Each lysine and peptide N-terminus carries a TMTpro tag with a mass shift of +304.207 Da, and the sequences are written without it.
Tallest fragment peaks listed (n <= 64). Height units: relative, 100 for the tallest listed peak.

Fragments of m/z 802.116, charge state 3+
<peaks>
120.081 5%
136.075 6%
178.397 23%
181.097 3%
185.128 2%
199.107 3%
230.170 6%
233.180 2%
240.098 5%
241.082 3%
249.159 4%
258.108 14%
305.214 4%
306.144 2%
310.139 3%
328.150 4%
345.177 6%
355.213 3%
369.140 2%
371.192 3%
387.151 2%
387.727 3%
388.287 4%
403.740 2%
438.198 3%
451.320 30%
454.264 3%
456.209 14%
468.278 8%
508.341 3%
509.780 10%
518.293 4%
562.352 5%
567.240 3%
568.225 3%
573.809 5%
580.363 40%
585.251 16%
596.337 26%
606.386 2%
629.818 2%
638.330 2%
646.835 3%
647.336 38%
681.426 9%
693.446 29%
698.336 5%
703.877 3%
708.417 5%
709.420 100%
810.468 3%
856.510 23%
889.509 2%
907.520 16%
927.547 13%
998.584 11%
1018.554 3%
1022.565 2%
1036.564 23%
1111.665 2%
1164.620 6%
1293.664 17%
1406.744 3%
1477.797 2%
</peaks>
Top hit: YQLPTEQEIAAYIEK
Estimated confidence: very high
Mods: only the fixed ones; Molecular formula: C98[13C]14H176N20[15N]4O33; Share of listed intensity explained: 75%; Bond coverage: 13 of 14; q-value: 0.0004; Protein: Small ribosomal subunit protein mS47 (EHD3, P28817); Position in protein: 432-446; Taxon: Saccharomyces cerevisiae
Fragment matches:
* 709.420 = b(3)
* 580.363 = y(2)
* 451.320 = y(1)
* 693.446 = y(3)
* 596.337 = b(2)
* 1036.564 = b(6)
* 856.510 = y(4)
* 1293.664 = b(8)
* 907.520 = b(5)
* 585.251 = int PTEQE
* 456.209 = int PTEQ
* 258.108 = int EQ
* 927.547 = y(5)
* 998.584 = y(6)
* 681.426 = a(3)
* 468.278 = b(1)
* 136.075 = imm(Y)
* 1164.620 = b(7)
* 240.098 = int EQ-H2O
* 562.352 = y(2)-H2O
* 698.336 = int PTEQEI
* 305.214 = intact tag
* 328.150 = int PTE
* 310.139 = int PTE-H2O
* 199.107 = int PT
* 181.097 = int PT-H2O
* 371.192 = int QEI
* 1406.744 = b(9)
* 1018.554 = b(6)-H2O
* 1477.797 = b(10)
* 185.128 = int IA
* 387.151 = int EQE
* 369.140 = int EQE-H2O
* 306.144 = int AAY
* 889.509 = b(5)-H2O
* 1111.665 = y(7)

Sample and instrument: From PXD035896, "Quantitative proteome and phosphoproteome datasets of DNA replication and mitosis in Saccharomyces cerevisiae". The sample was taken from Saccharomyces cerevisiae. Experimental condition: strain: W303; material: cells; genotype: wild type; medium: YEPD (yeast extract, peptone, glucose); method: TMT isobaric labelling. Cleaved with trypsin. Frag. method: HCD.